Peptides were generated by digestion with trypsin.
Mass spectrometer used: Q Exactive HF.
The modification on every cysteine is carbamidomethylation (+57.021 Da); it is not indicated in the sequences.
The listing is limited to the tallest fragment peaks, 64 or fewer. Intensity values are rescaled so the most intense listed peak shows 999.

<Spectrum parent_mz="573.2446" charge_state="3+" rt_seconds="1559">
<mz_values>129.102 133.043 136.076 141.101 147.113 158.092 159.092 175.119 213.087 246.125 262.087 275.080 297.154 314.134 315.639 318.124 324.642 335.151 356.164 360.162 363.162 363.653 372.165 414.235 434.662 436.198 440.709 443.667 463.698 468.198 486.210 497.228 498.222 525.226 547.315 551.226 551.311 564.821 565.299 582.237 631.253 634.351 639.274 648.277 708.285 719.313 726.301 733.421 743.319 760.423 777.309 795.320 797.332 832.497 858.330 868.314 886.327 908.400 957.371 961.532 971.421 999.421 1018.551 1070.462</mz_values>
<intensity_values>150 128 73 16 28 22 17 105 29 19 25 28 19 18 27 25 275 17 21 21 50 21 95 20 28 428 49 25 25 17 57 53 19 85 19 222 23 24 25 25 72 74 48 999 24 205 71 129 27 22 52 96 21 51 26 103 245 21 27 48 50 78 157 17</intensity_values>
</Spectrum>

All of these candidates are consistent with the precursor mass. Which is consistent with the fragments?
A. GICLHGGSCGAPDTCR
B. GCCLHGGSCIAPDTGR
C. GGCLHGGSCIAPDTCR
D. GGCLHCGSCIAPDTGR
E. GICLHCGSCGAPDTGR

C = GGCLHGGSCIAPDTCR. Matched b and y ion counts: 10 for A, 1 for B, 18 for C, 3 for D and 1 for E.

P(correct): 99%
Annotation:
  648.277 y5
  436.198 y3
  324.642 y5(2+)
  886.327 b9
  551.226 y4
  719.313 y6
  133.043 immonium C(cam)
  175.119 y1
  868.314 b9-18
  525.226 b5
  999.421 b10
  631.253 y5-17
  726.301 b8
  497.228 a5
  971.421 a10
  639.274 b7
  213.087 int(PD)
  275.080 b3
  434.662 b9-18(2+)
  315.639 y5-18(2+)
  858.330 a9
  262.087 int(TC)
  318.124 y2-17
  443.667 b9(2+)
  582.237 b6
  708.285 b8-18
  158.092 y1-17
  360.162 y6(2+)
  363.653 b8(2+)
  314.134 int(PDT)
  335.151 y2
  1070.462 b11